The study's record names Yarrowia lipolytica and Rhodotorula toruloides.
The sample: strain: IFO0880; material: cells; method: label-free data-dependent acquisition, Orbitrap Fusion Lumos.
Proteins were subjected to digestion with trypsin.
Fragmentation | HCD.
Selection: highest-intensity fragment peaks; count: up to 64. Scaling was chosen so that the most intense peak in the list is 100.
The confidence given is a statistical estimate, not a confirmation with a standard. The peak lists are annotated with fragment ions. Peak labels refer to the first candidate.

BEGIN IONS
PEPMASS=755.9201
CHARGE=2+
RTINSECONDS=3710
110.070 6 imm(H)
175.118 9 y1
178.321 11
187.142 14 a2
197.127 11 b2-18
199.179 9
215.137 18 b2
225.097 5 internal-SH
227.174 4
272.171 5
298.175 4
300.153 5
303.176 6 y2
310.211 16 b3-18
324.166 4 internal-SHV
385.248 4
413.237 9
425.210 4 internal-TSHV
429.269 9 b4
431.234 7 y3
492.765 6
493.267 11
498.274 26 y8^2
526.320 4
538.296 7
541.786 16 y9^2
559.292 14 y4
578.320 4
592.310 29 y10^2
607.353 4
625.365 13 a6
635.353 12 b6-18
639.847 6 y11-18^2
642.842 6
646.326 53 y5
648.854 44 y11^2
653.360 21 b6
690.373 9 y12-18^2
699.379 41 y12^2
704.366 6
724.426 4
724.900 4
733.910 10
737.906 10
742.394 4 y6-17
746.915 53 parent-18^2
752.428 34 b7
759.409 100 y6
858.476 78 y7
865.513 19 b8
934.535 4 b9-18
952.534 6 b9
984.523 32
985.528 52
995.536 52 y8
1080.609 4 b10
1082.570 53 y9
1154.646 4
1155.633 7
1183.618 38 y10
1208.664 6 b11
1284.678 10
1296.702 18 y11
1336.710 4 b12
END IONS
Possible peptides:
* ITLTSHVLSQQQR | 0.99
Formula: C64H111N21O21
Calculated monoisotopic mass: 1509.8263 Da
Mass error: -0.5 ppm
Matched intensity: 79%
Bonds covered: 12 of 12
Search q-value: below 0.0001
Measured neutral mass: 1509.826 Da
Peptide ends: one end was not made by the enzyme
Stretches of unproven order: none